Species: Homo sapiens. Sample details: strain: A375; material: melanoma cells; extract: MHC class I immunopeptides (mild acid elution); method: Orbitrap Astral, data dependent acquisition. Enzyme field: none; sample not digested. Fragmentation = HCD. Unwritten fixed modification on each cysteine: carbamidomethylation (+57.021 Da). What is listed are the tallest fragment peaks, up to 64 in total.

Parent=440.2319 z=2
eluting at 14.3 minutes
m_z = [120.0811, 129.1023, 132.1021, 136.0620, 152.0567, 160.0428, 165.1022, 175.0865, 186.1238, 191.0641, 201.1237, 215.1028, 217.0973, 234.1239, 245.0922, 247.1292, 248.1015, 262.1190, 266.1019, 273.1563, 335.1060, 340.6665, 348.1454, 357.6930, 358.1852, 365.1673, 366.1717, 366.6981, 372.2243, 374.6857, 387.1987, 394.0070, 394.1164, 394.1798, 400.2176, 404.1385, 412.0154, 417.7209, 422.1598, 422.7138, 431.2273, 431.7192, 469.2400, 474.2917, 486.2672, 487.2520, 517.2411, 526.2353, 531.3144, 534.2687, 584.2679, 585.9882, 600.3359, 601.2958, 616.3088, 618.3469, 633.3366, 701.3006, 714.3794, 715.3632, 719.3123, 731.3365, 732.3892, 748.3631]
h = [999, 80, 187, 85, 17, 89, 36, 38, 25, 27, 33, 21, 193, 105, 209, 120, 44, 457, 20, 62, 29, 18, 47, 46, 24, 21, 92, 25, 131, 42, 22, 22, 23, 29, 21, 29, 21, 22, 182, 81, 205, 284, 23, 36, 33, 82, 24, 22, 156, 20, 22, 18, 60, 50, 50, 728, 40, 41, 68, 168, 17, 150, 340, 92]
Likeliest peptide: FNSGKVDI
Est. probability: 99%
Modifications: none | Chemical formula: C39H62N10O13 | Explained intensity: 77% | Cleavages seen: 7 of 7 | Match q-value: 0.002 | Species: Homo sapiens
Identified fragments:
imm(F)	120.0811
y6+	618.3469
b2+	262.1190
y7+	732.3892
p-NH3++	431.7192
b2-NH3+	245.0922
p-H2O++	431.2273
y1+	132.1021
y7-NH3+	715.3632
y5+	531.3144
b7-NH3+	731.3365
internal-SGKV	372.2243
y2+	247.1292
a2+	234.1239
b7-NH3++	366.1717
b7+	748.3631
y7-H2O+	714.3794
internal-SGK	273.1563
y6-H2O+	600.3359
b6-NH3+	616.3088
y7-H2O++	357.6930
b7++	374.6857
b6+	633.3366
y4+	474.2917
y7++	366.6981
internal-GK	186.1238
y7-NH3++	358.1852
b5-NH3+	517.2411
internal-NSGK	387.1987
internal-GKVD	400.2176
internal-VD	215.1028
b5+	534.2687